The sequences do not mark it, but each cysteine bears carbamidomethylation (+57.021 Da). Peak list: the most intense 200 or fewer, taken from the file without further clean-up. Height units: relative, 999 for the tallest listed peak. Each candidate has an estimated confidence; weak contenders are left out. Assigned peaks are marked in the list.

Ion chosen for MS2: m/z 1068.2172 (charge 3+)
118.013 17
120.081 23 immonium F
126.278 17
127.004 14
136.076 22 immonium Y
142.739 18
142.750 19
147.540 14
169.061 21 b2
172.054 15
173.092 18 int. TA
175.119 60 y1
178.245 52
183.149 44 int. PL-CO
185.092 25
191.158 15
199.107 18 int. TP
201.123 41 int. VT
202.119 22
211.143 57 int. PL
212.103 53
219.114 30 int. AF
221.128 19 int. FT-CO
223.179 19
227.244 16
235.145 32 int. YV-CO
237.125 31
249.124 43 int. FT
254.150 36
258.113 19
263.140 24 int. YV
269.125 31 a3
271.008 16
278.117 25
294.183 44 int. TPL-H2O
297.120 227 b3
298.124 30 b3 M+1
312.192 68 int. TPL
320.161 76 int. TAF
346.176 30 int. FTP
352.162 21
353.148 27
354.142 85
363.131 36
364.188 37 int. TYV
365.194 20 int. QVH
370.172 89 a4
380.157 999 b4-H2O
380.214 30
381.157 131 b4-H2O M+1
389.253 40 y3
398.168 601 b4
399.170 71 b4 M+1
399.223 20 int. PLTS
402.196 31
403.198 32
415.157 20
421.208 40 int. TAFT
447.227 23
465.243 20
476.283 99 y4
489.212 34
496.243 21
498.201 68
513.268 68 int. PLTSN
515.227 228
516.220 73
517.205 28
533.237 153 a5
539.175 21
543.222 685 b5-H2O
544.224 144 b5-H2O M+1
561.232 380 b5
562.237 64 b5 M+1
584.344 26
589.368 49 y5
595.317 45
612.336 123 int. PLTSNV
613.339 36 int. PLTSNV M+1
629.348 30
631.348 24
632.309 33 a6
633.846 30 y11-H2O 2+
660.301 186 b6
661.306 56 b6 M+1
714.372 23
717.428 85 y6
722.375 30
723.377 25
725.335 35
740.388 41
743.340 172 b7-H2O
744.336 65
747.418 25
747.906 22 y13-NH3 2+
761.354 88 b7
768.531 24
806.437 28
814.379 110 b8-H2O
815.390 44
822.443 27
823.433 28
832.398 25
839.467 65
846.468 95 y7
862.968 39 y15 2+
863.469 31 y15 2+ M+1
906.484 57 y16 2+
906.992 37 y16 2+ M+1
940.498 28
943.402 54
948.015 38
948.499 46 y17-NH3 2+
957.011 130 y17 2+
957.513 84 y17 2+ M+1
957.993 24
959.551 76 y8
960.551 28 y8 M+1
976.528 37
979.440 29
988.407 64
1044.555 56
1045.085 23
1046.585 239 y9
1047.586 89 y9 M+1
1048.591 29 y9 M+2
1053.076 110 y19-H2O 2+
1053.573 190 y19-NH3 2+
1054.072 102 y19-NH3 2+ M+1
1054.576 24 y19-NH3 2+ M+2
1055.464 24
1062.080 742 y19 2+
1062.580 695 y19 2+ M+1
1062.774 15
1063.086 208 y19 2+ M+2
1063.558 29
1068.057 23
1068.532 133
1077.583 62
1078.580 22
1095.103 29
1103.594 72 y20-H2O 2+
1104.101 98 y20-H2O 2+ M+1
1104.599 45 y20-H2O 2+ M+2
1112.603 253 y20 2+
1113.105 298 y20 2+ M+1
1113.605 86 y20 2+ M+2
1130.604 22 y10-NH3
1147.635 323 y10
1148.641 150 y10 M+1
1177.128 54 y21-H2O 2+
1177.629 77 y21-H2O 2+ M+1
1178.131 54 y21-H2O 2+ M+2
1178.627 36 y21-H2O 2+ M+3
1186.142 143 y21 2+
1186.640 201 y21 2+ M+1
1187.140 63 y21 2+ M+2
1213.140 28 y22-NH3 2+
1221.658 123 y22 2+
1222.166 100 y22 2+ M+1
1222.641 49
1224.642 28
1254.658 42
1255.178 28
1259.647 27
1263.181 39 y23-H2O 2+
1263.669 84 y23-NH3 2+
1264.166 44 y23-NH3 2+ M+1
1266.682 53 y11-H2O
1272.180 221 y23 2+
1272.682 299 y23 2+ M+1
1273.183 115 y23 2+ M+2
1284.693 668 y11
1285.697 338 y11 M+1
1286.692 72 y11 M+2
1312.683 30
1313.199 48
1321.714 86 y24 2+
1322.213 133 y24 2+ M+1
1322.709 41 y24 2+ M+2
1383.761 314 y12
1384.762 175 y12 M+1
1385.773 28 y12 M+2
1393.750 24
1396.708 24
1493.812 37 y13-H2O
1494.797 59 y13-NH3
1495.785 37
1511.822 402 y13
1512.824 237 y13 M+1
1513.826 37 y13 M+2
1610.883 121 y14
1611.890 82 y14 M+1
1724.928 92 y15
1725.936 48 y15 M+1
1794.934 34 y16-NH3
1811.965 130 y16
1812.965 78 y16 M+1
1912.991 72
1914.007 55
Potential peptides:
1) (-17.03)-QGQTYVTAFTPLTSNVQVHTSLEQLSTIR (0.99)
Modified residues: cyclisation to pyroglutamate on the N-terminus
Molecular formula: C141H224N38O47
Calculated mass: 3201.6306 Da
Matched intensity: 83%
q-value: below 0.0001
Protein match: Phosphoethanolamine N-methyltransferase 2 (pmt-2, Q22993)
Residues: 35-63
Residues the ladder does not order: Q1-G2, P11-L12, T27-I28

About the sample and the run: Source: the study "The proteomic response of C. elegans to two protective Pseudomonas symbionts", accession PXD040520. Organism: Caenorhabditis elegans. Conditions of this sample: material: whole body; genotype: wild type; treatment: Escherichia coli OP50 (control); time: 12 h post L4 (young adult); medium: peptone-free medium plates. The proteins had been digested by trypsin. The peptide ions were fragmented by HCD; the mass spectrometer was Orbitrap Fusion Lumos.